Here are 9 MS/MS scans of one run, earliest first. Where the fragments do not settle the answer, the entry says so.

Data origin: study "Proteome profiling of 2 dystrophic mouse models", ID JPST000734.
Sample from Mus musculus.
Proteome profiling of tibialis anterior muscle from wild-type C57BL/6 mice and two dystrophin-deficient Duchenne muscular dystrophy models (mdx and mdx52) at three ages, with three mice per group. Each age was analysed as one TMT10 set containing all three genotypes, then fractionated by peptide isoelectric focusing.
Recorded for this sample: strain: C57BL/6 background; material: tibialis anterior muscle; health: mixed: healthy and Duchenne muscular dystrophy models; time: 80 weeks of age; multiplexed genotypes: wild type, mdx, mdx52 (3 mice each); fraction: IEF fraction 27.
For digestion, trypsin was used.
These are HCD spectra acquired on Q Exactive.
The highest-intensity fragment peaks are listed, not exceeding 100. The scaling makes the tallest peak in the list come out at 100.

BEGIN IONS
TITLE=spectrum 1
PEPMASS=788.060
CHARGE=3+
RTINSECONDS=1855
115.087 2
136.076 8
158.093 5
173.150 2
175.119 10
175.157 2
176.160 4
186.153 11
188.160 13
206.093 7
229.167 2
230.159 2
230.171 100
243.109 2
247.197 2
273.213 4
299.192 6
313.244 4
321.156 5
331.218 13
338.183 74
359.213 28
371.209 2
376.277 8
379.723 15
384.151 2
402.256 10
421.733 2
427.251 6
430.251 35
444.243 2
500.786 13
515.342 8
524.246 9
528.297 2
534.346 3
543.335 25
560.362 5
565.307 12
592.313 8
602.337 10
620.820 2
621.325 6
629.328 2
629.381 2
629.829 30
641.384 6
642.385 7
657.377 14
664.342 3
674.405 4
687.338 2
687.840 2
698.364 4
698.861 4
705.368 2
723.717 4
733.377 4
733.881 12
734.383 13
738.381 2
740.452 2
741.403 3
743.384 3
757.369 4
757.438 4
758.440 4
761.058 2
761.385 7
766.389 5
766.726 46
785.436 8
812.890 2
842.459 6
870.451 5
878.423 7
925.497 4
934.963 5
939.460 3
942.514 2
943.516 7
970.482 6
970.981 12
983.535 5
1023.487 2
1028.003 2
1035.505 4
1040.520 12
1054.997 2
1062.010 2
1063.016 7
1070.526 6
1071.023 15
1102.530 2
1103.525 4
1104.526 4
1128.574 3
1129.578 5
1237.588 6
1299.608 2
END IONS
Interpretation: [+229.1629]-EAINQGM[+15.9949]DEELERD[-18.0106]EK[+229.1629] (medium, 80%) or [+229.1629]-EAINQGM[+15.9949]DEELERDE[-18.0106]K[+229.1629] (very low, 10%)
From protein: Pyruvate dehydrogenase E1 component subunit beta, mitochondrial (Pdhb, Q9D051)
Peak assignments for the leading candidate: intact tag 230.171, prec-CH4SO 3+ 766.726, b2 430.251, y8 2+ 629.829, b1 359.213, b3 543.335, y4 2+ 379.723, b4 657.377, y6 2+ 500.786, a1 331.218, b8-CH4SO 1040.520, y7 2+ 565.307, y3 602.337, a2 402.256, a3 515.342, y1 376.277, b5 785.436, b6 842.459, y5-NH3 870.451, y6-NH3 983.535, y4 758.440, b8 1104.526, b7-CH4SO 925.497, a5 757.438, y8-H2O 2+ 620.820, y4-NH3 2+ 371.209, y9 2+ iso1 687.840, a4 629.381, y9 2+ 687.338, y5 2+ 444.243

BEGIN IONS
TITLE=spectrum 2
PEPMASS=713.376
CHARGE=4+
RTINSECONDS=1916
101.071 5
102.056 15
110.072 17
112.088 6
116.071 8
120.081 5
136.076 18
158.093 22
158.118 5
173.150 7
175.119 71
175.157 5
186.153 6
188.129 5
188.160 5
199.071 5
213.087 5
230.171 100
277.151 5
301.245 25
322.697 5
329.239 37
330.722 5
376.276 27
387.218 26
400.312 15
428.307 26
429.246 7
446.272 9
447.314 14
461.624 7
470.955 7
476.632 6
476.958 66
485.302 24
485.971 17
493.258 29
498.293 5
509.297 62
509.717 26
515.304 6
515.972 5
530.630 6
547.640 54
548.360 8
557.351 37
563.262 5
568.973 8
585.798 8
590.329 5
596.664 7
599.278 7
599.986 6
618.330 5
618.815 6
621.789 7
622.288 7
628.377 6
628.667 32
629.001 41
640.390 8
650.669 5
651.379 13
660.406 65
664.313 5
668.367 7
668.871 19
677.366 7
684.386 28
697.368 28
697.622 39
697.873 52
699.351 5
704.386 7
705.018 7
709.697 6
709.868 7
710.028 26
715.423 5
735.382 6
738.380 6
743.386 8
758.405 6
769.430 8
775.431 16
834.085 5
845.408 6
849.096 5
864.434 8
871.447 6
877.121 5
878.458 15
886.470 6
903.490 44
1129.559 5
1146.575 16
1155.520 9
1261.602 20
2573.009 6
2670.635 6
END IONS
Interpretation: [+229.1629]-VVEM[+15.9949]EQK[+229.1629]RN[+0.9840]DQDQDTITGLR (low, 50%) or [+229.1629]-VVEM[+15.9949]EQK[+229.1629]RNDQDQDTITGLR with an M+1 precursor (very low, 35%) or [+229.1629]-VVEM[+15.9949]EQ[+0.9840]K[+229.1629]RNDQDQDTITGLR (very low, 10%)
Peak assignments for the leading candidate: intact tag 230.171, y1 175.119, y6 660.406, y8 903.490, b1 329.239, b3 557.351, b2 428.307, a1 301.245, y1-NH3 158.093, y11 1261.602, y7 775.431, y10 1146.575, imm(E) 102.056, a2 400.312, y4 446.272, b4-CH4SO 640.390, b5-CH4SO 769.430, b10 3+ 568.973, y4-NH3 429.246, b4 704.386, y8-NH3 886.470, b9 3+ 530.630, imm(R-NH3) 112.088, y7-NH3 758.405, imm(Q) 101.071, y10-NH3 1129.559

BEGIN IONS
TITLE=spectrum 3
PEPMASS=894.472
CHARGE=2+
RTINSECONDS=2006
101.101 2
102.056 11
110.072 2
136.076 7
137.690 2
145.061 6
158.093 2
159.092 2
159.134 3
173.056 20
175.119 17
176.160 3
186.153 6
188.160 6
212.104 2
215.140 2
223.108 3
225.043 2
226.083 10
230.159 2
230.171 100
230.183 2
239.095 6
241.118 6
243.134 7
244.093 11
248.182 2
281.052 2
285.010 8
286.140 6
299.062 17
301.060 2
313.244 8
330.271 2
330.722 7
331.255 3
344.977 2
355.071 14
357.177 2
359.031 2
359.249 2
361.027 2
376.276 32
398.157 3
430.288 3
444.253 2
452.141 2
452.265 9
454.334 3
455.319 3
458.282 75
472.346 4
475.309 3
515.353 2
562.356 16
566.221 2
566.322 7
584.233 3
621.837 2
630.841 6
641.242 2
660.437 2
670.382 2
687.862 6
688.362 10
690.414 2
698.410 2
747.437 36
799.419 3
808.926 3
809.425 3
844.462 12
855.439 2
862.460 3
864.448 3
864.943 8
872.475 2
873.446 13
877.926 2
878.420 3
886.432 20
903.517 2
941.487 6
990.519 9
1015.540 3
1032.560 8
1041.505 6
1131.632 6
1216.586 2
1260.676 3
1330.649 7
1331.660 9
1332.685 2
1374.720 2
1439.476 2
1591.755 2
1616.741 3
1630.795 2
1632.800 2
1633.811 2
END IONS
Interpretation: [+229.1629]-K[+100.0160]PNEGADGQWK[+229.1629] (fairly high, 90%)
Modified residues: a TMT 6/10/11-plex tag on the N-terminus, succinylation on K1 and a TMT 6/10/11-plex tag on K11
Elemental formula: C73[13C]8H124N18[15N]2O25
Calculated monoisotopic mass: 1786.9256 Da
Cleavages seen: 8 of 10
From protein: SERPINE1 mRNA-binding protein 1 (Serbp1, Q9CY58)
Peak assignments: intact tag 230.171, b1 458.282, y4 747.437, y1 376.276, y2 562.356, y5-H2O 844.462, int(GAD) 244.093, imm(E) 102.056, y7 990.519, y10 iso1 1331.660, y10 1330.649, b7 1041.505, a1 430.288, int(PNEGAD) 584.233, y5 862.460, y3 690.414, y9-NH3 1216.586, b5 855.439, imm(W) 159.092, y1-NH3 359.249

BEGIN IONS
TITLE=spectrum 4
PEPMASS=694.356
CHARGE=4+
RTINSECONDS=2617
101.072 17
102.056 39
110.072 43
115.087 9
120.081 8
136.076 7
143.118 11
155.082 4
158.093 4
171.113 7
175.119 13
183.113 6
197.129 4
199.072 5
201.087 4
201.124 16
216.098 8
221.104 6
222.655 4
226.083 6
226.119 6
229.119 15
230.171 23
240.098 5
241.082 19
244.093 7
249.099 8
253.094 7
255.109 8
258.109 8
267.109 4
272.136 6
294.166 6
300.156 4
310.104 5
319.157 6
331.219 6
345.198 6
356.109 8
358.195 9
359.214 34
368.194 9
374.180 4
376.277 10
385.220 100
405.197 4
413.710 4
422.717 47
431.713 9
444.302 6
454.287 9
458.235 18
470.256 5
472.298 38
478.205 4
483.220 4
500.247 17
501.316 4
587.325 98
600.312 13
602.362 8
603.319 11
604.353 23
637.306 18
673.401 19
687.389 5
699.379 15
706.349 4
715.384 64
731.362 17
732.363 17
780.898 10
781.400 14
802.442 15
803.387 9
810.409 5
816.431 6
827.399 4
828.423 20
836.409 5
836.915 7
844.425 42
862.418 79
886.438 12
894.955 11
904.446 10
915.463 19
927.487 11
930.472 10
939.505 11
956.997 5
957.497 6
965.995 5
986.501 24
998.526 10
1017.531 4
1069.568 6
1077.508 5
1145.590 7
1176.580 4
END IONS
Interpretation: [+229.1629]-EIDQEAAVEVSQLRDPQHDLD[-18.0106]R (fairly high, 90%)
Modified residues: a TMT 6/10/11-plex tag on the N-terminus and dehydration on D21
Elemental formula: C114[13C]4H189N34[15N]O42
Calculated monoisotopic mass: 2773.3834 Da
Cleavages seen: 15 of 21
From protein: Cytochrome b-c1 complex subunit Rieske, mitochondrial (Uqcrfs1, Q9CR68)
Peak assignments: y3 385.220, b3 587.325, y7 862.418, b4 715.384, imm(H) 110.072, b5 844.425, imm(E) 102.056, b2 472.298, b1 359.214, b7 986.501, intact tag 230.171, b6 915.463, y5 637.306, y12 2+ 731.362, y4 500.247, imm(Q) 101.072, int(ID-CO) 201.124, int(ID) 229.119, y13 2+ iso1 781.400, y1 175.119, y15-NH3 2+ 886.438, int(AV-CO) 143.118, y15 2+ 894.955, y13 2+ 780.898, y16 2+ 930.472, y7 2+ 431.713, y3-NH3 368.194, b2-H2O 454.287, int(SQ) 216.098, int(QE) 258.109, y2-NH3 255.109, int(AV) 171.113, int(DQ) 244.093, y14-NH3 2+ 836.915, int(HD) 253.094, b15 2+ iso1 957.497, y2 272.136, a2 444.302, a5 816.431, int(PQ) 226.119, y5 2+ 319.157, a1 331.219, a4 687.389, b15 2+ 956.997, int(QE-H2O) 240.098, y14-H2O 2+ 836.409, y17 2+ 965.995, int(DPQH) 478.205, int(AVE) 300.156, b5-NH3 827.399, y4-NH3 483.220, y6-H2O 2+ 374.180, y1-NH3 158.093, int(EA) 201.087

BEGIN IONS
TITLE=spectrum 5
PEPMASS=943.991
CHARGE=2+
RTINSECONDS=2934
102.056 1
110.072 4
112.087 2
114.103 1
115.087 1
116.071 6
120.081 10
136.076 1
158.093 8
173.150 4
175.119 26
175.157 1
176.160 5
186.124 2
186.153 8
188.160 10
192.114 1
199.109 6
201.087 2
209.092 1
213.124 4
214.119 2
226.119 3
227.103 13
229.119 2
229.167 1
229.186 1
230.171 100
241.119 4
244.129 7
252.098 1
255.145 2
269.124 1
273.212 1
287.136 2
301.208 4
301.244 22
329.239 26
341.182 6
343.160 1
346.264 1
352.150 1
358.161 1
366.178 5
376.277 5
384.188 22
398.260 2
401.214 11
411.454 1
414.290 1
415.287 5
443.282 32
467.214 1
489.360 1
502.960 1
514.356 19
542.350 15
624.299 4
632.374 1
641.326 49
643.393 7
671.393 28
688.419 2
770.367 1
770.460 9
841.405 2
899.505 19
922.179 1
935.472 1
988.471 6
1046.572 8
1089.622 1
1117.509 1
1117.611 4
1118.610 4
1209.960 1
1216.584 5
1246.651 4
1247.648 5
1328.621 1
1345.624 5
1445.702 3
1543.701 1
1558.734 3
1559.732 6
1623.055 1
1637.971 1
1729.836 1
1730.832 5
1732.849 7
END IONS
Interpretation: [+229.1629]-VNVEVEFAEPE[+14.0157]PER (fairly high, 90%)
Modified residues: a TMT 6/10/11-plex tag on the N-terminus and methylation on E11
Elemental formula: C81[13C]4H132N19[15N]O28
Calculated monoisotopic mass: 1885.9624 Da
Cleavages seen: 11 of 13
From protein: Titin (Ttn, A2ASS6)
Peak assignments: intact tag 230.171, y5 641.326, b2 443.282, b4 671.393, b1 329.239, y1 175.119, y3-NH3 384.188, a1 301.244, b6 899.505, a3 514.356, b3 542.350, int(EP) 227.103, y3 401.214, imm(F) 120.081, b5 770.460, y1-NH3 158.093, b7 1046.572, a4 643.393, y8 988.471, int(EP-CO) 199.109, y13 iso1 1559.732, y10 1216.584, b9 iso1 1247.648, y11 1345.624, a2 415.287, b9 1246.651, b8 iso1 1118.610, int(PE[+14.0157]) 241.119, int(PE[+14.0157]-CO) 213.124, y5-NH3 624.299, b8 1117.611, y13 1558.734, int(NV) 214.119, int(VE) 229.119, imm(R-NH3) 112.087, int(NV-CO) 186.124, y7 841.405, int(AE) 201.087, y2-NH3 287.136, y9 1117.509, int(NVE) 343.160, int(EP-H2O) 209.092, imm(E) 102.056, prec-NH3 2+ 935.472, int(EPE[+14.0157]P) 467.214, y6 770.367, int(EVE) 358.161

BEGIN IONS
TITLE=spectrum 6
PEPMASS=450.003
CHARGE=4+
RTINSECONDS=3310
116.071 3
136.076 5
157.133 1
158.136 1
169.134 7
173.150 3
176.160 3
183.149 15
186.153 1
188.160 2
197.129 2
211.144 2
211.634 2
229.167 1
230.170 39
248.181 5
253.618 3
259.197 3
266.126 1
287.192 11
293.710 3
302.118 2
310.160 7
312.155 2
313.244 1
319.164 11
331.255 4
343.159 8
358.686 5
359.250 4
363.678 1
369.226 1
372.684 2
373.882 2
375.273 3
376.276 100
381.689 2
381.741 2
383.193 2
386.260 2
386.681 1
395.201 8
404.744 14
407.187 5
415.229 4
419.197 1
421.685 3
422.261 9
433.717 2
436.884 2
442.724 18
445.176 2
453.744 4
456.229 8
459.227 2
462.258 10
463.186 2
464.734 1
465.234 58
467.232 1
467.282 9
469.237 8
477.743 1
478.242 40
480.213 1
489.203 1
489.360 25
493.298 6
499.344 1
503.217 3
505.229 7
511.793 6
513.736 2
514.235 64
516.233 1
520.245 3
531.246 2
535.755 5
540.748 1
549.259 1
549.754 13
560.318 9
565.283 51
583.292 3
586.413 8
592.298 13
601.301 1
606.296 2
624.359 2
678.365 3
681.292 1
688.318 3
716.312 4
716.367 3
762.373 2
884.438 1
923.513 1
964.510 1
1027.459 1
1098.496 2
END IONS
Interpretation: [+229.1629]-GYDLPVDAIPIK[+229.1629] with a calcium ion in place of two protons (+37.947 Da); the site is not settled (fairly high, 90%)
From protein: Nebulin (Neb, A0A571BF58)
Peak assignments: y1 376.276, b3 565.283, intact tag 230.170, y2 489.360, b1 287.192, y6 2+ 462.258, y8 2+ 560.318, a2 422.261, y3 586.413, y7 2+ 511.793, imm(Y) 136.076, y6-NH3 2+ 453.744, y1-NH3 359.250, y3 2+ 293.710, b4 678.365, a1 259.197, int(LPVD[+37.9469]) 463.186, b8 1098.496, y6 923.513, b7 1027.459

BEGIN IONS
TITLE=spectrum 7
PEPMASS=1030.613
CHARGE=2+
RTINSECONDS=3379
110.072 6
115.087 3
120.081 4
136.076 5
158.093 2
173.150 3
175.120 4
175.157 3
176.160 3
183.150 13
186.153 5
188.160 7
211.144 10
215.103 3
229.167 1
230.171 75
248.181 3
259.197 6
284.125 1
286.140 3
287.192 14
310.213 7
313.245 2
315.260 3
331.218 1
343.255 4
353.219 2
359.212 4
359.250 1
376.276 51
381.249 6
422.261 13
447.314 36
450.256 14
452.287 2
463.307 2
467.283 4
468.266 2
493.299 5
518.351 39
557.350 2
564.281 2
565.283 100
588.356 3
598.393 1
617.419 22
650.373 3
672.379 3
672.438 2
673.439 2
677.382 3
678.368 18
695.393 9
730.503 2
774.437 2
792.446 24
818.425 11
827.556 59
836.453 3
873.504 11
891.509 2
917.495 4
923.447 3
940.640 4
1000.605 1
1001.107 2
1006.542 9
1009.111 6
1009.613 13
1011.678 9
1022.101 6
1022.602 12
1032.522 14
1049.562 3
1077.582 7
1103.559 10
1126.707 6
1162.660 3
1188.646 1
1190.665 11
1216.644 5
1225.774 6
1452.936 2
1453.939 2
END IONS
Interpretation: [+229.1629]-GYDLRPDAIPIVAAK[+229.1629] with an M+3 precursor (fairly high, 90%)
Modified residues: a TMT 6/10/11-plex tag on the N-terminus and a TMT 6/10/11-plex tag on K15
Elemental formula: C89[13C]8H159N21[15N]2O25
Calculated monoisotopic mass: 2056.2087 Da
Cleavages seen: 13 of 14
From protein: Nebulin (Neb, A0A571BF58)
Peak assignments: b3 565.283, intact tag 230.171, y6 827.556, y1 376.276, y3 518.351, y2 447.314, y4 617.419, b4 678.368, b1 287.192, b2 450.256, int(IP-CO) 183.150, a2 422.261, int(IP) 211.144, y8 1011.678, int(PIV) 310.213, y9 1126.707, a1 259.197, int(PIVA) 381.249, imm(Y) 136.076, y7 940.640, a4 650.373, y5 730.503, int(PIVAA) 452.287, y1-NH3 359.250, int(PDA) 284.125

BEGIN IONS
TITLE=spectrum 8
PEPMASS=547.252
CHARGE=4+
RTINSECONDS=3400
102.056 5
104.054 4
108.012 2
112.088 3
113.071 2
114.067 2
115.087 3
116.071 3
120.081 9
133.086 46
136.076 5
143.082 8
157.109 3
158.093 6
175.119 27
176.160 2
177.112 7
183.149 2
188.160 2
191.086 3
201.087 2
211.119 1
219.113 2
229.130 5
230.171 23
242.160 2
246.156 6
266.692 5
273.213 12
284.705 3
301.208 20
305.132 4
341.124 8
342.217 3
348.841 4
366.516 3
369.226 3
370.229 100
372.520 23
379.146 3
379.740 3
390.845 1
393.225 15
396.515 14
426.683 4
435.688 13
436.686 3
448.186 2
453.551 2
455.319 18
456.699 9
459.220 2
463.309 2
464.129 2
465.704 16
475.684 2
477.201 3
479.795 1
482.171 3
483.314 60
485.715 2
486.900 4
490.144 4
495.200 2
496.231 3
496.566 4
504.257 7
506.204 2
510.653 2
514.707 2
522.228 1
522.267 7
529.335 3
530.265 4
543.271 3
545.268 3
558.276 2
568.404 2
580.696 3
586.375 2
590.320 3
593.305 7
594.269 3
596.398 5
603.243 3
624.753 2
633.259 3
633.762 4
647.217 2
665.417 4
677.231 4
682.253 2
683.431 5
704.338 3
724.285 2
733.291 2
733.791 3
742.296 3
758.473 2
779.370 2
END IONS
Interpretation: [+229.1629]-AC[+57.0215]LISM[+15.9949]GYDLGEAEFAR + a calcium ion in place of two protons (+37.947 Da) (site open) (fairly high, 90%)
From protein: Alpha-actinin-2 (Actn2, Q9JI91)
Peak assignments: y1 175.119, intact tag 230.171, b1 301.208, y8 2+ 465.704, y3 393.225, a1 273.213, imm(F) 120.081, y8-H2O 2+ 456.699, y4 522.267, y5 593.305, y4-H2O 504.257, y1-NH3 158.093, y2 246.156, imm(Y) 136.076, y2-NH3 229.130, imm(E) 102.056, imm(M) 104.054, y11 2+ iso1 633.762, imm(R-NH3) 112.088, y1-H2O 157.109, y11 2+ 633.259, y9-NH3 2+ 514.707

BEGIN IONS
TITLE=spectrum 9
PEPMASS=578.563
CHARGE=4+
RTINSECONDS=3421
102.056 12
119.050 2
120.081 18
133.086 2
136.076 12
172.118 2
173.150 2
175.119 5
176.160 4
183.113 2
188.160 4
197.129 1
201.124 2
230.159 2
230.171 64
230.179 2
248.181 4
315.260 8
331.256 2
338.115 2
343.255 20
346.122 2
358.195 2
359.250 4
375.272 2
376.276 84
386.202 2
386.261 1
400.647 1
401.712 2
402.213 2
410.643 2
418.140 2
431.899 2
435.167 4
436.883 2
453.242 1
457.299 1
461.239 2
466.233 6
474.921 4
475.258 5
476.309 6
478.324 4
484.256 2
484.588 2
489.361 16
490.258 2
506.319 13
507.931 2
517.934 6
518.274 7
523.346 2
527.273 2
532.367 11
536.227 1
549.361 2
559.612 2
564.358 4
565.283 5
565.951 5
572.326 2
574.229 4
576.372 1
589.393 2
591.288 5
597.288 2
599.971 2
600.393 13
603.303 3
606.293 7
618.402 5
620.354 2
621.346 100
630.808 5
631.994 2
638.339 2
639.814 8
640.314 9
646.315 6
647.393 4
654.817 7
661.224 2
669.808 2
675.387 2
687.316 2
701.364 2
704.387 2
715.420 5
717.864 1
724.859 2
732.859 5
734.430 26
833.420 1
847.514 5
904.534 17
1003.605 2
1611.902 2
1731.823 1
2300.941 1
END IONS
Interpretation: [+229.1629]-LYDILGVPPGASENELK[+229.1629] with a calcium ion in place of two protons (+37.947 Da) (unlocalised) (fairly high, 90%)
From protein: DnaJ homolog subfamily A member 2 (Dnaja2, Q9QYJ0)
Peak assignments: b3 621.346, y1 376.276, intact tag 230.171, b4 734.430, b1 343.255, b6 904.534, y2 489.361, b2 506.319, y3-H2O 600.393, imm(Y) 136.076, imm(E) 102.056, a1 315.260, y10 2+ 654.817, y9 2+ 606.293, b5 847.514, y3 618.402, y4-NH3 715.420, y12 2+ 732.859, a2 478.324, y1-NH3 359.250, y9-H2O 2+ 597.288, b7 1003.605, int(VP) 197.129